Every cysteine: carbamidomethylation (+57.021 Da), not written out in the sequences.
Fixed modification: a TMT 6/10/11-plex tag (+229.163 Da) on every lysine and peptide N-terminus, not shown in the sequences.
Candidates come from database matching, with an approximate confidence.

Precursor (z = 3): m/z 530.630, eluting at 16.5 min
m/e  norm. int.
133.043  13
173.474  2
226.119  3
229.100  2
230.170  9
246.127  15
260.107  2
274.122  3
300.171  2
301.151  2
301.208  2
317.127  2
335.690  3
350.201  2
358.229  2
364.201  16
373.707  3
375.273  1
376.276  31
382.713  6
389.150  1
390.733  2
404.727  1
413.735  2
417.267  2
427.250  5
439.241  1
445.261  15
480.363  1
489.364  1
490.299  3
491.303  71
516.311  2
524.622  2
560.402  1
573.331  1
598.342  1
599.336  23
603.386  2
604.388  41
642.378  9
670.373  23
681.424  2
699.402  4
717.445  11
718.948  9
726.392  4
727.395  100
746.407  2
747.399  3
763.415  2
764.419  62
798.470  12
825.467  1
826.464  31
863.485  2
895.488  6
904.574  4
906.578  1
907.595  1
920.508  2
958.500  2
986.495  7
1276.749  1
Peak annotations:
376.276 y1 +K
491.303 y2 +D
604.388 y3 +I
764.419 y4 +C
382.713 y4++
863.485 y5 +V
920.508 y6 +G
301.208 b1 +A
358.229 b2 +G
445.261 b3 +S
599.336 b5 +PG
670.373 b6 +A
727.395 b7 +G
826.464 b8 +V
986.495 b9 +C
746.407 y4-H2O
373.707 y4-H2O++
427.250 b3-H2O
417.267 a3
642.378 a6
699.402 a7
798.470 a8
958.500 a9
524.622 precursor-H2O+++
226.119 internal-PGA
246.127 internal-CI-CO
260.107 internal-VC
274.122 internal-CI
317.127 internal-GVC
389.150 internal-CID
133.043 immonium C(cam)
230.170 whole tag
First choice: AGSPGAGVCIDK
Chance of being right: 0.99
Molecular formula: C62[13C]8H118N16[15N]2O21S
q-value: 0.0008
Observed mass: 1588.868 Da
Order not shown by the fragments: P4-G5

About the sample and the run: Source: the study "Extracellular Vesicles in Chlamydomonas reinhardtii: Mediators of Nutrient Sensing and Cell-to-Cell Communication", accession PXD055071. The sample was taken from Chlamydomonas reinhardtii. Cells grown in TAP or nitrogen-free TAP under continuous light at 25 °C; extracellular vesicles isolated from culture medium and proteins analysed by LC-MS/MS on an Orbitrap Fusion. Sample conditions: material: extracellular vesicles from culture medium. The peptides come from proteins digested with trypsin. Run on Orbitrap Fusion, fragmented with HCD.